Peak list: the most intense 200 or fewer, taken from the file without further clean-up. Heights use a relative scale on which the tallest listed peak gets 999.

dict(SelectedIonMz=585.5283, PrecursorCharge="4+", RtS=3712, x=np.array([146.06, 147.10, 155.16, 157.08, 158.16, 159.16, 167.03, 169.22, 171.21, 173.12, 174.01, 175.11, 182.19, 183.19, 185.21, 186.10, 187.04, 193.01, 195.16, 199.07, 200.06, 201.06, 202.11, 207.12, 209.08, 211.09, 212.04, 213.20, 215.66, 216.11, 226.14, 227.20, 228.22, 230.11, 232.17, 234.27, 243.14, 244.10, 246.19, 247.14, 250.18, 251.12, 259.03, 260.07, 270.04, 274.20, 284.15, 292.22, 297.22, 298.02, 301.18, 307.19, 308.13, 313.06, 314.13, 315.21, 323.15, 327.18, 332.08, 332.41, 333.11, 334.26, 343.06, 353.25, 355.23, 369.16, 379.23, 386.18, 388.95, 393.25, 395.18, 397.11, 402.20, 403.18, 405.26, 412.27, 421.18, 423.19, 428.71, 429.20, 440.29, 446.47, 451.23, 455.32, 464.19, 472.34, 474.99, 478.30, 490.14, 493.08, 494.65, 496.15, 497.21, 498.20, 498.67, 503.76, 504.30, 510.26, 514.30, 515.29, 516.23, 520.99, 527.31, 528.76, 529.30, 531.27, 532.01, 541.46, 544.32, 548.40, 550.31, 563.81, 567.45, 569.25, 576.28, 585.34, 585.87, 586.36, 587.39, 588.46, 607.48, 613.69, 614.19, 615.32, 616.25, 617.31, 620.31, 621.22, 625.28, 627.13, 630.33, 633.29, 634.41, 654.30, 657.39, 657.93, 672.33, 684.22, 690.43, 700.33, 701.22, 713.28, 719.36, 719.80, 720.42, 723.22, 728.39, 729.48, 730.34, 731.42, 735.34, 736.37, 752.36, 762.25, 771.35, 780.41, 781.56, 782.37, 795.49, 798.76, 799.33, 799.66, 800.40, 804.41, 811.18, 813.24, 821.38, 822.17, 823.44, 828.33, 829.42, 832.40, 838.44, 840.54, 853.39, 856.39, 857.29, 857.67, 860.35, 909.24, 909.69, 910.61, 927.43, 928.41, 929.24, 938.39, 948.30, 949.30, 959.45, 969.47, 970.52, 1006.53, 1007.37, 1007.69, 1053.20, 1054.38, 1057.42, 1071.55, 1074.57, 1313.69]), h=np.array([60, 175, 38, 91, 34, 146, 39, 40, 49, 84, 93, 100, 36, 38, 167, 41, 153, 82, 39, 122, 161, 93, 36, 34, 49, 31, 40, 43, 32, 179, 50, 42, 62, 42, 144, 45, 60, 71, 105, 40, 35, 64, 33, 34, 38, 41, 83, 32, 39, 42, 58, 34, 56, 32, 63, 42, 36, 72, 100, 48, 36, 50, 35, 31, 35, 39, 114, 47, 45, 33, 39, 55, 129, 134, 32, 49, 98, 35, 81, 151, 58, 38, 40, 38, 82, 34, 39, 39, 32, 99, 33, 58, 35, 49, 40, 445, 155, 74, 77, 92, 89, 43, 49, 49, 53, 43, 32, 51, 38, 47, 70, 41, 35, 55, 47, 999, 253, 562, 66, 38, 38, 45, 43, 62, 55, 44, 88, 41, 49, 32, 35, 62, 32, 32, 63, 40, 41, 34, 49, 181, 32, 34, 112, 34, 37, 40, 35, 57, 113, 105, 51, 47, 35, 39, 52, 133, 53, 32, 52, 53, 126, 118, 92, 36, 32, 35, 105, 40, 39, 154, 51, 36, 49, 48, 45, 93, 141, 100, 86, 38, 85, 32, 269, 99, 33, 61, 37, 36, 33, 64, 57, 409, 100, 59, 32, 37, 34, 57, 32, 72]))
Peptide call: VSGDHFGVQVSGYPEGHPDNIK - 99%
Molecular formula: C103H151N29O34
Calculated mass: 2338.0978 Da
Precursor mass error: -5.9 ppm
Explained intensity: 20%
Bond coverage: 11 of 21
Protein: Adenosylhomocysteinase (AB1Y20_002064, A0AB34J6W0)
Position in protein: 186-207
Protein's organism: Prymnesium parvum
Measured neutral mass: 2338.084 Da
Peak assignments: y(1) = 147.10; y(2) = 260.07; y(7) = 780.41; y(9) = 1006.53; y(9)^2 = 503.76; y(12) = 1313.69; y(12)^2 = 657.39; b(2) = 187.04; b(3) = 244.10; b(5) = 496.15; b(7) = 700.33; b(8) = 799.33; b(9) = 927.43; y(2)-NH3 = 243.14; y(5)-NH3 = 569.25; b(3)-H2O = 226.14; b(6)-H2O = 625.28; a(2) = 159.16; a(3) = 216.11; b(7) 13C = 701.22; y(7) 13C = 781.56; b(9) 13C = 928.41; y(9) 13C = 1007.37

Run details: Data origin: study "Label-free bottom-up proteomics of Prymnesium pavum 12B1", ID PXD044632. The sample was sourced from Prymnesium parvum. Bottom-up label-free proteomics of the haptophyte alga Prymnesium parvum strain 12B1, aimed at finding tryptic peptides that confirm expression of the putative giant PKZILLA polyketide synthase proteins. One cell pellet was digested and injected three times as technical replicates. Sample details: strain: 12B1; material: lyophilized cell pellet; extract: tryptic peptides (urea/SDS lysate). Enzyme: trypsin. These are HCD spectra acquired on Orbitrap Fusion. The fragment scans are low resolution (about ±0.5 m/z).